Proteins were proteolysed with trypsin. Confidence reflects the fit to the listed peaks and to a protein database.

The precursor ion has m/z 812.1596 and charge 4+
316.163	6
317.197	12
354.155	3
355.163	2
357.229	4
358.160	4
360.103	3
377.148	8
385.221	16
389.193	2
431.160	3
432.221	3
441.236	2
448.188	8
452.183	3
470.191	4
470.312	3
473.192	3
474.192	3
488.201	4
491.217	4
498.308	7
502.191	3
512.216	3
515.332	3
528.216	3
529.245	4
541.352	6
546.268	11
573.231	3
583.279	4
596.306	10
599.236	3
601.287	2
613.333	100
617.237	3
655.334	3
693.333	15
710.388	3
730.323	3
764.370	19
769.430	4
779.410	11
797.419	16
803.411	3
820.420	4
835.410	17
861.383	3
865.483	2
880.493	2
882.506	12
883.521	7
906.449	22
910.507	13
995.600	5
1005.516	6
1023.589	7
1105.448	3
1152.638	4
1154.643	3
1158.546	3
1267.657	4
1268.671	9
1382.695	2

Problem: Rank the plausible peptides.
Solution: RVEIDPSLLEDDKEMLEDLVAAAFNDAAR (prob. 99%)

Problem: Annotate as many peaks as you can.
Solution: [(317.20, "y3"), (432.22, "y4"), (546.27, "y5"), (693.33, "y6"), (764.37, "y7"), (835.41, "y8"), (906.45, "y9"), (1005.52, "y10"), (385.22, "b3"), (498.31, "b4"), (613.33, "b5"), (710.39, "b6"), (797.42, "b7"), (910.51, "b8"), (1023.59, "b9"), (1152.64, "b10"), (1267.66, "b11"), (1382.70, "b12"), (820.42, "b14²⁺"), (529.25, "y5-NH3"), (596.31, "b5-NH3"), (779.41, "b7-H2O"), (357.23, "a3"), (470.31, "a4"), (769.43, "a7"), (882.51, "a8"), (995.60, "a9"), (358.16, "int(EID)"), (360.10, "int(EDD)"), (377.15, "int(FND)"), (448.19, "int(AFND)"), (473.19, "int(LEDD)"), (488.20, "int(EDDK)"), (655.33, "int(PSLLED)")]

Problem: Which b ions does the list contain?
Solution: b3, b4, b5, b6, b7, b8, b9, b10, b11, b12 and b14.

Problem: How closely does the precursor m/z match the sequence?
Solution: The calculated m/z comes out at 812.1553, for an error of +5.3 ppm.

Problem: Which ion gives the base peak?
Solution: Peak m/z 613.333 -> b5: the first 5 residues (RVEID), charge 1+.

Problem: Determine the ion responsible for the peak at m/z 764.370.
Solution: That peak, m/z 764.370, is y7: the last 7 residues (AFNDAAR), charge 1+.